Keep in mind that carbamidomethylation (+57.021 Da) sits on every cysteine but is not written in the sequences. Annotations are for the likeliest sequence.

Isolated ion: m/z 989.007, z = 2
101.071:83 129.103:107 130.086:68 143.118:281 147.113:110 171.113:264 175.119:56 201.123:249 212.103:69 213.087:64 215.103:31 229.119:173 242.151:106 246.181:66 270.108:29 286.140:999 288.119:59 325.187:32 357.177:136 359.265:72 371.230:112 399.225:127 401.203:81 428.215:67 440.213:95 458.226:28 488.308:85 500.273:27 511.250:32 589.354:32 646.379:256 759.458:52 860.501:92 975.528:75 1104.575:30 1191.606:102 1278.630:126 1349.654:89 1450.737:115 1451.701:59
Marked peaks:
147.113 y(1)
246.181 y(2)
359.265 y(3)
488.308 y(4)
589.354 y(5)
646.379 y(6)
759.458 y(7)
860.501 y(8)
975.528 y(9)
1104.575 y(10)
1191.606 y(11)
1278.630 y(12)
1450.737 y(14)
171.113 b(2)
286.140 b(3)
399.225 b(4)
129.103 y(1)-H2O
130.086 y(1)-NH3
143.118 a(2)
371.230 a(4)
201.123 DL-CO internal
215.103 VD internal
229.119 DL internal
242.151 LQ internal
270.108 GTE-H2O internal
288.119 GTE internal
357.177 DLQ internal
401.203 IGTE internal
458.226 DLQT internal
101.071 imm. Q
Best hit: AVDLQTASSEDTIGTELVK
Estimated confidence: high
Modified residues: none
Chemical formula: C83H141N21O34
Calculated monoisotopic mass: 1975.9950 Da
Residues the ladder does not order: A1-V2, T6-A7

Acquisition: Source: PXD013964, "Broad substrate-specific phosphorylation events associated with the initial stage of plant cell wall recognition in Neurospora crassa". Sample from Neurospora crassa. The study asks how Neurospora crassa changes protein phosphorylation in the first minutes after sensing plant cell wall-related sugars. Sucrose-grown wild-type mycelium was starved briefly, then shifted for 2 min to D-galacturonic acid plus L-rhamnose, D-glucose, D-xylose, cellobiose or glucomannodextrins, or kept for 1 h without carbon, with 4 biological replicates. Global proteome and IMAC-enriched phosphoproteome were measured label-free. Sample details: strain: FGSC 2489; genotype: wild type; medium: Vogel's salts, pre-grown on 2% sucrose; treatment: D-galacturonic acid + L-rhamnose; dose: 1 mM each; time: 2 minute. Protein cleavage by trypsin. Measurements were performed with Q Exactive as the instrument.